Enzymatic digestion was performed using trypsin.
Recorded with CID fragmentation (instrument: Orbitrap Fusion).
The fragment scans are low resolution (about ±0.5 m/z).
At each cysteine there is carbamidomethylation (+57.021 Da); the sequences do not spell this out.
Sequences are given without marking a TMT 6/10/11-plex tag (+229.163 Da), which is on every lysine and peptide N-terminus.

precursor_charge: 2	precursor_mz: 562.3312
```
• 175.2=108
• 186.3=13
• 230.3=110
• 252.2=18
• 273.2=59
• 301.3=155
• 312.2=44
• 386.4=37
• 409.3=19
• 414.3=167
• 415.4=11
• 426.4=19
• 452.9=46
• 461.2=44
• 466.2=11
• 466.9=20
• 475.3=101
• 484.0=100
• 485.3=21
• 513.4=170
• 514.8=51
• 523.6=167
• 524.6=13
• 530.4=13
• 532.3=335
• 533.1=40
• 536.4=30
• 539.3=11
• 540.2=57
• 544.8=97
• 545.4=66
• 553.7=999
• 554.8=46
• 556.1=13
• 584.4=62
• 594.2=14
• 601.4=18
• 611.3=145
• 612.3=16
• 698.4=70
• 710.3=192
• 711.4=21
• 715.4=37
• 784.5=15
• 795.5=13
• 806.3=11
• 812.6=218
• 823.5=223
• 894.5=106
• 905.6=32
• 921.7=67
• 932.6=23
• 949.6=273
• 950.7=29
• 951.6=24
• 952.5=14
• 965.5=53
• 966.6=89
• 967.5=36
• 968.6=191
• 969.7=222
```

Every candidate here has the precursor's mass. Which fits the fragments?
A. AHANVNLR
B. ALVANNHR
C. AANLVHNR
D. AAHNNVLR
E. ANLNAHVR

Choice B, ALVANNHR.

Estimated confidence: 0.99
Matched peaks:
m/z 175.2: y1
m/z 273.2: a1
m/z 301.3: b1
m/z 312.2: y2
m/z 386.4: a2
m/z 414.3: b2
m/z 415.4: b2 iso1
m/z 475.3: b7^2
m/z 485.3: a3
m/z 513.4: b3
m/z 540.2: y4
m/z 553.7: precursor-18^2
m/z 584.4: b4
m/z 611.3: y5
m/z 612.3: y5 iso1
m/z 698.4: b5
m/z 710.3: y6
m/z 711.4: y6 iso1
m/z 812.6: b6
m/z 823.5: y7
m/z 921.7: a7
m/z 932.6: b7-17
m/z 949.6: b7
m/z 950.7: b7 iso1